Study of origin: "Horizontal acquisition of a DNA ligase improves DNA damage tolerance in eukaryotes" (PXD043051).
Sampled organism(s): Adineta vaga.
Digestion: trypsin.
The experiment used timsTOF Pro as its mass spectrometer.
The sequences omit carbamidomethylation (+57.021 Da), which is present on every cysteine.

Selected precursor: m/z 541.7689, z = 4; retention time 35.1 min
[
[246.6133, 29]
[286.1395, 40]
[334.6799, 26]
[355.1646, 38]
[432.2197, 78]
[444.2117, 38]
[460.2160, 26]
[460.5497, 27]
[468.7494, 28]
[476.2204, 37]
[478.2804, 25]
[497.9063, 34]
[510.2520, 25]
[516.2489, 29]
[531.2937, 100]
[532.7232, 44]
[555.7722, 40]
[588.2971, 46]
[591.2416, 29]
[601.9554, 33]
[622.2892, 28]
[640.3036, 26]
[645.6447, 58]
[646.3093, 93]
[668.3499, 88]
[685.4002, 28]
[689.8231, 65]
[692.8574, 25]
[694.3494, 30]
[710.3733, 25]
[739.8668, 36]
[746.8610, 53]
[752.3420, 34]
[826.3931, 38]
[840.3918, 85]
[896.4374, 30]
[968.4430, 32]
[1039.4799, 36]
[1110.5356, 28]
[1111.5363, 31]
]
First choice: TKN[Deamidated]GLSALHMAAQGDHVDAAR, probability 80%
Observed mass: 2163.046 Da
Assigned peaks: {"432.2197": "y(4)", "531.2937": "y(5)", "668.3499": "y(6)", "334.6799": "y(6) 2+", "840.3918": "y(8)", "968.4430": "y(9)", "1039.4799": "y(10)", "1110.5356": "y(11)", "555.7722": "y(11) 2+", "689.8231": "y(13) 2+", "460.2160": "y(13) 3+", "497.9063": "y(14) 3+", "588.2971": "y(17) 3+", "645.6447": "y(19) 3+", "640.3036": "b(19) 3+", "476.2204": "y(9)-NH3 2+", "739.8668": "b(15)-H2O 2+", "286.1395": "internal N[Deamidated]GL", "460.5497": "y(13) 3+ isotope", "1111.5363": "y(11) isotope"}